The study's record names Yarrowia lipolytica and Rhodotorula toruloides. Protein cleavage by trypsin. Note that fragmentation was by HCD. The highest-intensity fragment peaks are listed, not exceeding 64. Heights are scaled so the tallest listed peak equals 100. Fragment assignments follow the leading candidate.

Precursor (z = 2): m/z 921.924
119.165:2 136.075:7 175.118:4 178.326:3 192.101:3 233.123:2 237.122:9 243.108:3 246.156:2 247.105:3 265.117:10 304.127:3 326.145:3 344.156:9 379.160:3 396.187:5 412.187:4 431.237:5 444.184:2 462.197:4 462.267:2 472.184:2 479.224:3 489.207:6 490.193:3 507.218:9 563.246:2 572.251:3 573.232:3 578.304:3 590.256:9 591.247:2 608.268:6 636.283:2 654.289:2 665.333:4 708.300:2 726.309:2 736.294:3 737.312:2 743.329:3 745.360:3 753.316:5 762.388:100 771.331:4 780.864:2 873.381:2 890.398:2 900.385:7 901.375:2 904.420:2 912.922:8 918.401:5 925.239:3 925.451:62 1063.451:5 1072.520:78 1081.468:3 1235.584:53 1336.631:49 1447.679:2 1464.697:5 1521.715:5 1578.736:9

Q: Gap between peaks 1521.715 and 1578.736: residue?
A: A difference of 57.021 is observed; it matches glycine (G), residue mass 57.021.

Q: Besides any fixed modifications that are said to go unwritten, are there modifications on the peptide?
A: No, none.

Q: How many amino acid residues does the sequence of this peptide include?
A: Length: 16 residues.

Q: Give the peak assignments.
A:
136.075 imm. Y
175.118 y1
237.122 a2
243.108 int GGQ
246.156 y2
247.105 b2-H2O
265.117 b2
304.127 b3-H2O
344.156 int TGGQ
379.160 b4
412.187 int TYF
431.237 y4
479.224 a5
489.207 b5-H2O
490.193 b5-NH3
507.218 b5
578.304 y5
590.256 b6-H2O
591.247 b6-NH3
608.268 b6
665.333 y6
745.360 y7-NH3
753.316 b7-H2O
762.388 y7
771.331 b7
780.864 y14-H2O++
900.385 b8-H2O
901.375 b8-NH3
912.922 precursor-H2O++
918.401 b8
925.451 y8
1063.451 b9-H2O
1072.520 y9
1081.468 b9
1235.584 y10
1336.631 y11
1447.679 y12-NH3
1464.697 y12
1521.715 y13
1578.736 y14

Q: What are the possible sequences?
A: YTGGQTYFYPSFNAAR (near certain)